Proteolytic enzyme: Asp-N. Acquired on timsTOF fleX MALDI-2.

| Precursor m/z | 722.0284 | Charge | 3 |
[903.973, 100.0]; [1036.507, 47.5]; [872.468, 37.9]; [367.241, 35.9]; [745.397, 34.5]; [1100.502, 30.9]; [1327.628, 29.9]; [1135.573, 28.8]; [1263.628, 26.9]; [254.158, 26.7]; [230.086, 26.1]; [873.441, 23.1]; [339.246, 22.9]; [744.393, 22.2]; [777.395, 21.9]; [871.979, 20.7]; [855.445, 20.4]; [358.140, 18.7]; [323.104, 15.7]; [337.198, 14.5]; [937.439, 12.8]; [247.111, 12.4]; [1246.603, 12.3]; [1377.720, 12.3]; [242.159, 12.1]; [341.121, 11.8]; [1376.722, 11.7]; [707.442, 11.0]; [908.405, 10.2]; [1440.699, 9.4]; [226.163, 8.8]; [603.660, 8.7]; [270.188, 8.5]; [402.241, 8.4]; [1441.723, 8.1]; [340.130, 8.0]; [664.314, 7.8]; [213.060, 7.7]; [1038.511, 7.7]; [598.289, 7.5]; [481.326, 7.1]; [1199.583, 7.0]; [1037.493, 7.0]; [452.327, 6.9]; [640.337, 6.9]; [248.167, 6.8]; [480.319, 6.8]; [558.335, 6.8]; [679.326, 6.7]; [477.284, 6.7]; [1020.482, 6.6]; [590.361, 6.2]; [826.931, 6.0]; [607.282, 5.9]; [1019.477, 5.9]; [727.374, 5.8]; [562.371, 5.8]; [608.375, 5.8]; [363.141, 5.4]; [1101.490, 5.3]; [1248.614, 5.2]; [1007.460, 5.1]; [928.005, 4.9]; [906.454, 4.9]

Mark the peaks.
- y8, 937.44
- y9, 1100.50
- y10, 1199.58
- y11, 1327.63
- y11++, 664.31
- y12, 1440.70
- y13++, 777.40
- y14++, 826.93
- y15++, 855.45
- y16++, 903.97
- b3, 358.14
- y5-CH4SO, 558.34
- y7-CH4SO, 744.39
- y8-CH4SO, 873.44
- y9-CH4SO, 1036.51
- y10-CH4SO, 1135.57
- y11-CH4SO, 1263.63
- y12-CH4SO, 1376.72
- y16-CH4SO++, 871.98
- b3-H2O, 340.13
- int PGVLI, 480.32
- int PGVLIQ, 608.38
- y12-CH4SO M+1, 1377.72

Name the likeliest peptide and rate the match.
DNQPGVLIQVYEGERAM[Oxidation]TK 0.99